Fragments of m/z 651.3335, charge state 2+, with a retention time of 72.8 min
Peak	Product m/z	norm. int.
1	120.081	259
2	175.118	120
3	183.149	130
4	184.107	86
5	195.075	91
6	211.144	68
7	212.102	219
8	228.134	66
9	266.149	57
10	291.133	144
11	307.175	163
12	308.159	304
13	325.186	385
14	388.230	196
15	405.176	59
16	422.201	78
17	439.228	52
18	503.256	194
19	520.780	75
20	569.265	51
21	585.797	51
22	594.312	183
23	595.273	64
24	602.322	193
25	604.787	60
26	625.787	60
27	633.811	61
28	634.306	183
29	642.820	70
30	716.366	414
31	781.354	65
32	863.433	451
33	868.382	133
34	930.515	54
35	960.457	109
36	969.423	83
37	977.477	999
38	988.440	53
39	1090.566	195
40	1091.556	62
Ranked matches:
* NPLNFNVDNVR (confidence 0.99)
Mods: none; Chemical formula: C56H88N18O18; Calculated mass: 1300.6524 Da; Explained intensity: 81%; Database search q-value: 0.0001; Measured neutral mass: 1300.652 Da; Stretches of unproven order: N9-V10
Ions assigned: imm(F) (120.081) | y1 (175.118) | int(PL-CO) (183.149) | a2 (184.107) | b2-NH3 (195.075) | int(PL) (211.144) | b2 (212.102) | int(LN) (228.134) | b3-H2O (307.175) | b3-NH3 (308.159) | b3 (325.186) | y3 (388.230) | b4-NH3 (422.201) | b4 (439.228) | y4 (503.256) | b5-NH3 (569.265) | y10-NH3++ (585.797) | y10++ (594.312) | y5 (602.322) | prec-NH3++ (642.820) | y6 (716.366) | y7 (863.433) | y8-NH3 (960.457) | y8 (977.477) | y9 (1090.566)

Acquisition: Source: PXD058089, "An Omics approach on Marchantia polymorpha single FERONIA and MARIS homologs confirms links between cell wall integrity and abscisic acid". The material is from Marchantia polymorpha. Conditions of this sample: run type: fraction series; material: thallus with rhizoids; pooled conditions: Tak-1, Tak-2, Mpfer-1, Mpmri-1; extract: strong cation exchange fractionation; fraction: SCX fraction 6. The digest was prepared with trypsin. Fragmentation: HCD; instrument: Q Exactive Plus.